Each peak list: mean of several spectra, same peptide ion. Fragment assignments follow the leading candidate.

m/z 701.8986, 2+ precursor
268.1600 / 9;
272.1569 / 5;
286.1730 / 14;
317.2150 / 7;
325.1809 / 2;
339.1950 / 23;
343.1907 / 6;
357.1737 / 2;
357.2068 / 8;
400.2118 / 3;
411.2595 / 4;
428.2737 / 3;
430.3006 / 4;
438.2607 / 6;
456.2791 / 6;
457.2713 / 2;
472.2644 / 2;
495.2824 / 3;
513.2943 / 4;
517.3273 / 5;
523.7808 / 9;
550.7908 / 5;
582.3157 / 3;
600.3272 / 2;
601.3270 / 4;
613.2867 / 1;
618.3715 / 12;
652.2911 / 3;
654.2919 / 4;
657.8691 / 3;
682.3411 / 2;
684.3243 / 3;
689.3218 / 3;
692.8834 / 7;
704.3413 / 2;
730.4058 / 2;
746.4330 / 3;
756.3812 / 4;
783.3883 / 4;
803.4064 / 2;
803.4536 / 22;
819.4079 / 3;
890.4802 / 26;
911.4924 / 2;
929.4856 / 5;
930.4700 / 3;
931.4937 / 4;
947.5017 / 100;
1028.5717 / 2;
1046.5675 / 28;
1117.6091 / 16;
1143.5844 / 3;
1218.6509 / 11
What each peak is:
m/z 268.16: b3-H2O
m/z 272.16: internal TAV
m/z 286.17: b3
m/z 317.22: y3
m/z 339.20: b4-H2O
m/z 357.21: b4
m/z 428.27: a5
m/z 430.30: y4
m/z 438.26: b5-H2O
m/z 456.28: b5
m/z 495.28: b6-H2O
m/z 513.29: b6
m/z 517.33: y5
m/z 523.78: y11 2+
m/z 550.79: y12-NH3 2+
m/z 582.32: b7-H2O
m/z 600.33: b7
m/z 601.33: y13-NH3 2+
m/z 618.37: y6
m/z 657.87: y14-NH3 2+
m/z 692.88: precursor-H2O 2+
m/z 746.43: y7
m/z 803.45: y8
m/z 890.48: y9
m/z 929.49: y10-H2O
m/z 930.47: y10-NH3
m/z 947.50: y10
m/z 1028.57: y11-H2O
m/z 1046.57: y11
m/z 1117.61: y12
m/z 1143.58: b13
m/z 1218.65: y13
Leading candidate: ALTAVGSGQTSLGIK
Confidence in the match: firm, 99%
Monoisotopic mass: 1401.7827 Da; Bond coverage: 12 of 14

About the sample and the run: This one is from Zea mays. Dissociation method: CID.